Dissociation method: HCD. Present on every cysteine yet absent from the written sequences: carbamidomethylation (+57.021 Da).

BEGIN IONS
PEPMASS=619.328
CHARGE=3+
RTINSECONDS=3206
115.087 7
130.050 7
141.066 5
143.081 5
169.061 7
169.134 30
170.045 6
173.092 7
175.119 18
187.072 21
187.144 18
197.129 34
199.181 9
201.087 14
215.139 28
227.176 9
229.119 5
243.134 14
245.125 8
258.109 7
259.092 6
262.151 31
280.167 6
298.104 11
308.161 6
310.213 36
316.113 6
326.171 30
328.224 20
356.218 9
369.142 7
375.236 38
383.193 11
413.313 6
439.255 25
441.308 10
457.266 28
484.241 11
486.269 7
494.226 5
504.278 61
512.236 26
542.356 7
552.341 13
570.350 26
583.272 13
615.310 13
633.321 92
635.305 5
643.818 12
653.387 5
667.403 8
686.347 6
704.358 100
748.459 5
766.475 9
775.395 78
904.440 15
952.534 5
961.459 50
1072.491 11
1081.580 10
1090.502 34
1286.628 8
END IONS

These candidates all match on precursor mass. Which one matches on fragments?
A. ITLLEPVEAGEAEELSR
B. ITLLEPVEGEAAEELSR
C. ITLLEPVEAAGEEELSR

Answer: B

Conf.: almost certain
Fragment assignments: y6 704.358; y5 633.321; y7 775.395; y4 504.278; y9 961.459; y3 375.236; b3-H2O 310.213; y10 1090.502; b2-H2O 197.129; y2 262.151; int EPV 326.171; int TLLE 457.266; b2 215.139; b5 570.350; int PVEGE 512.236; int LEPV 439.255; int EG 187.072; b3 328.224; y1 175.119; a2 187.144; y8 904.440; int EA 201.087; int LE 243.134; b5-H2O 552.341; y5-H2O 615.310; int PVEGEA 583.272; y12 2+ 643.818; int EGE-H2O 298.104; y10-H2O 1072.491; int PVEG 383.193; b4 441.308; b10 1081.580; int LLE 356.218; b7 766.475; int LL 227.176; int LL-CO 199.181; y12 1286.628; y2-NH3 245.125; b6 667.403; a5 542.356; int EA-CO 173.092; y4-H2O 486.269; int GEA 258.109; int AA-CO 115.087; int EG-H2O 169.061; int EE 259.092; int EGE 316.113; a4 413.313; y6-H2O 686.347; y5-H2O 2+ 308.161; int AA 143.081; int VE 229.119; b9 952.534; y12-NH3 2+ 635.305; b7-H2O 748.459